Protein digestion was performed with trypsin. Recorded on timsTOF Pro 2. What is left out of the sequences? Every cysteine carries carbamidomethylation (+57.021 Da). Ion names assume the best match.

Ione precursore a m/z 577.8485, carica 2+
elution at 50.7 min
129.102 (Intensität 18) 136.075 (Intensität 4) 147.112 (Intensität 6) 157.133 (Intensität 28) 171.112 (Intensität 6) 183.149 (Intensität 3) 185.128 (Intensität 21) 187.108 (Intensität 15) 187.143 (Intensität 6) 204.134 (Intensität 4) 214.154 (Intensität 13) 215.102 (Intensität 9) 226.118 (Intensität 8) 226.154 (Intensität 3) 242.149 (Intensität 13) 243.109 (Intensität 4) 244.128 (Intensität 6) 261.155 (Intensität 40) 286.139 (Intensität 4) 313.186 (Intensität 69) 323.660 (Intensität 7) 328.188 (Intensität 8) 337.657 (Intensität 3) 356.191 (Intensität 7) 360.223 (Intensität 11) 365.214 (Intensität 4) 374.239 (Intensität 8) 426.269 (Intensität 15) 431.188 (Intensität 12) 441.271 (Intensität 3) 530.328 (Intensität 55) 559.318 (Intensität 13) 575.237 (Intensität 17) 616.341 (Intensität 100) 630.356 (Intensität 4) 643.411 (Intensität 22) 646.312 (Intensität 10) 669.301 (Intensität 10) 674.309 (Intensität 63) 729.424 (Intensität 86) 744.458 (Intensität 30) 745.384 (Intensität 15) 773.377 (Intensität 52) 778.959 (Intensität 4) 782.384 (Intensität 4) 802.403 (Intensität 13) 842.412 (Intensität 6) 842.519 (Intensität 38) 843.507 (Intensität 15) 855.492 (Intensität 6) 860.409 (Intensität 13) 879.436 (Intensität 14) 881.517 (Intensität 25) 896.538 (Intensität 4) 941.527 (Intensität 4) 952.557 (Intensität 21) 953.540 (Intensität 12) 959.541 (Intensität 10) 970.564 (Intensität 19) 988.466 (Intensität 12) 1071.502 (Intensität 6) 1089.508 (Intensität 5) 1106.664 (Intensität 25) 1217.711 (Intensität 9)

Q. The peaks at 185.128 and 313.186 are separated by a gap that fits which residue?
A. Gap: 128.058 | Match: glutamine (Q) | Residue mass: 128.059

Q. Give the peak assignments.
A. 129.102 -> y1-H2O, 147.112 -> y1, 157.133 -> a2, 171.112 -> LG internal, 185.128 -> b2, 187.108 -> y2-NH3, 204.134 -> y2, 214.154 -> IQ-CO internal, 242.149 -> IQ internal, 243.109 -> GGQ internal, 244.128 -> y3-NH3, 261.155 -> y3, 313.186 -> b3, 356.191 -> LGGQ internal, 365.214 -> y8^2, 374.239 -> y4, 426.269 -> b4, 559.318 -> y6, 616.341 -> y7, 729.424 -> y8, 953.540 -> y10-NH3, 970.564 -> y10

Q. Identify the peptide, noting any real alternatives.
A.
1. AIQILGGQIGGK 99%
Probably co-isolated: TSDRDVVSQTIGLVNK/3 at m/z 577.98, with 360.223 -> y3, 530.328 -> y5, 575.237 -> b5, 643.411 -> y6, 674.309 -> b6, 744.458 -> y7, 773.377 -> b7, 860.409 -> b8, 988.466 -> b9, 1089.508 -> b10